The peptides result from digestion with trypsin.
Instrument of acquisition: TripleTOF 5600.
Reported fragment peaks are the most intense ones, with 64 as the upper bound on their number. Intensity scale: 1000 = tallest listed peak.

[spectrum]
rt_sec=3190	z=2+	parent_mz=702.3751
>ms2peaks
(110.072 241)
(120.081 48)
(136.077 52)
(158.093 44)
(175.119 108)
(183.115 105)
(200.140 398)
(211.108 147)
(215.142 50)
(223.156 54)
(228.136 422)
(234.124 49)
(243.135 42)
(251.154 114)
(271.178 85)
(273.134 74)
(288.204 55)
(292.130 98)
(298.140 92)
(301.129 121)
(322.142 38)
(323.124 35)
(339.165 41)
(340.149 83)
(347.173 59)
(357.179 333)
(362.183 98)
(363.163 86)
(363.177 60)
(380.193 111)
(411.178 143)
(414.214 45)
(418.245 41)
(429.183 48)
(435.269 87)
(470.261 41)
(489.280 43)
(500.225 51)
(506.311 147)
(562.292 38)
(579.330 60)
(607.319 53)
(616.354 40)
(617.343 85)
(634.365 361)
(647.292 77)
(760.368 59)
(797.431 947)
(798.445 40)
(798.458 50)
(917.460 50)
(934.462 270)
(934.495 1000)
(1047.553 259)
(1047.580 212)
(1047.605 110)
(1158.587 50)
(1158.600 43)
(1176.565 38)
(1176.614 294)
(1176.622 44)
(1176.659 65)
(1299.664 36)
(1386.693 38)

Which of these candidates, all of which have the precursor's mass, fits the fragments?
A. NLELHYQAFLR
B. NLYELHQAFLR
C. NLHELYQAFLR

A

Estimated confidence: confident
Peak identities: 934.495 [y7]; 797.431 [y6]; 228.136 [b2]; 200.140 [a2]; 634.365 [y5]; 357.179 [b3]; 1176.614 [y9]; 110.072 [imm(H)]; 1047.580 [y8]; 211.108 [b2-NH3]; 506.311 [y4]; 301.129 [HY internal]; 380.193 [ELH internal]; 175.119 [y1]; 292.130 [YQ internal]; 362.183 [ELH-H2O internal]; 435.269 [y3]; 617.343 [y5-NH3]; 271.178 [y2-NH3]; 340.149 [b3-NH3]; 273.134 [HY-CO internal]; 579.330 [a5]; 347.173 [QAF internal]; 288.204 [y2]; 607.319 [b5]; 136.077 [imm(Y)]; 500.225 [HYQA internal]; 917.460 [y7-NH3]; 120.081 [imm(F)]; 414.214 [LHY internal]; 158.093 [y1-NH3]; 489.280 [y4-NH3]; 1158.600 [y9-H2O]; 243.135 [LE internal]; 470.261 [b4]; 339.165 [b3-H2O]; 418.245 [y3-NH3]